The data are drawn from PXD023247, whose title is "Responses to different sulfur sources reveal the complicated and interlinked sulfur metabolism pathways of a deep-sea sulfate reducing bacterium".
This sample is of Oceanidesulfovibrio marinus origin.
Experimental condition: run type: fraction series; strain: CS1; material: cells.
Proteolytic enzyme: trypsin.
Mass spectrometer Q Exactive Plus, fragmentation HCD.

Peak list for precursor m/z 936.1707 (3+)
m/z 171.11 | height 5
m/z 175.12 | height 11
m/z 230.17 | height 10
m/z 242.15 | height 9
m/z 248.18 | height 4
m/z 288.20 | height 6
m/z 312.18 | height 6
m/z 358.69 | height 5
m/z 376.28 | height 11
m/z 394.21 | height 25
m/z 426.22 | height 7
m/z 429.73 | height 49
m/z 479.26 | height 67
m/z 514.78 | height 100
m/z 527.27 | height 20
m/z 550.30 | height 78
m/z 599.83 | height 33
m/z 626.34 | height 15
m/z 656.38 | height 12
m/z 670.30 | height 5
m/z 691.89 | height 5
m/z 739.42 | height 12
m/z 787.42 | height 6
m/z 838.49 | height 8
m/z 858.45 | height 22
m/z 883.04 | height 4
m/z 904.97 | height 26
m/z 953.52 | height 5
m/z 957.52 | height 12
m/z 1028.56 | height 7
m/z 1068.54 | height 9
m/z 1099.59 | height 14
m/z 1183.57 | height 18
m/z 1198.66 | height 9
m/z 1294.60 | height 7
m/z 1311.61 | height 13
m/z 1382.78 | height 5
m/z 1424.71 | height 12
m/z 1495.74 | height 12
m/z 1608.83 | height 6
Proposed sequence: [TMT6plex]-ATGQEAAVAAVLALQDDDVIVTNHR
Confidence in the match: confident, 99%
Modifications: a TMT 6/10/11-plex tag on the N-terminus | Backbone bonds with an ion: 18 of 24 | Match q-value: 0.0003 | Cleavage: one end was not made by the enzyme
Explained peaks: 858.45: b7, 527.27: y4, 1183.57: y10, 626.34: y5, 1099.59: b10, 1424.71: y12, 1495.74: y13, 957.52: b8, 739.42: y6, 175.12: y1, 230.17: cleaved tag, 1198.66: b11, 1068.54: y9, 242.15: internal-AAV, 838.49: y7, 1028.56: b9, 1294.60: y11-NH3, 426.22: y3, 312.18: y2, 1608.83: y14, 787.42: b6, 1382.78: b13, 953.52: y8